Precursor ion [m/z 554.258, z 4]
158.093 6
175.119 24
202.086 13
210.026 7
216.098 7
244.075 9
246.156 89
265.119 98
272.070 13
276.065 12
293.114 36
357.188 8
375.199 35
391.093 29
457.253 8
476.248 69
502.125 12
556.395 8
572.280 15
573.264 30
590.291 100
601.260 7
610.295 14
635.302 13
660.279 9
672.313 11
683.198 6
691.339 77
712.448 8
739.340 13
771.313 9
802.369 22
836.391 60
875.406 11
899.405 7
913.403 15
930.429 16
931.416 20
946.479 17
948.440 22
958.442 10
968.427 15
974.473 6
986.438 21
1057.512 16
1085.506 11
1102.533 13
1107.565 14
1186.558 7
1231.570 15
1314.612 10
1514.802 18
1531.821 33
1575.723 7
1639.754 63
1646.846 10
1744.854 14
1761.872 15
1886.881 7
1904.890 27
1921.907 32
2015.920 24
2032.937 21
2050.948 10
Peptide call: YEC(+57.02)DDLRKSVQETNTEAR (99%)
PTMs: carbamidomethylation on C3
Monoisotopic mass: 2213.0019 Da
Intensity explained: 64%
Bonds covered: 12 of 17
Protein: Synaptonemal complex protein 4 (syp-4, Q9N5K3)
Residues: 114-131
Precursor neutral mass: 2213.003 Da
Interpreted peaks:
y1-NH3: 158.093
y1: 175.119
int(TN): 216.098
y2: 246.156
a2: 265.119
int(C(+57.02)D): 276.065
b2: 293.114
y3-H2O: 357.188
y3: 375.199
int(C(+57.02)DD): 391.093
y4: 476.248
y5-H2O: 572.280
y5-NH3: 573.264
y5: 590.291
b5: 683.198
y6: 691.339
y7-H2O: 802.369
y8-H2O: 930.429
y8-NH3: 931.416
y8: 948.440
y13-NH3: 1514.802
y13: 1531.821
y14: 1646.846
y15-NH3: 1744.854
y15: 1761.872
y16-NH3: 1904.890
y16: 1921.907
y17-H2O: 2032.937
y17: 2050.948

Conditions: Biological source: Caenorhabditis elegans. The sample: strain: syp-4::ha(ie29); gfp::cosa-1(meIs8); genotype: HA-tagged SYP-4, GFP-tagged COSA-1; material: meiotic nuclei from germline; time: young adult (48 hours after L1); medium: peptone-enriched nematode growth medium with E. coli OP50; treatment: bait: anti-HA antibody (SYP-4::HA); extract: anti-HA immunoprecipitation, in-gel digestion. Protein digestion was performed with chymotrypsin.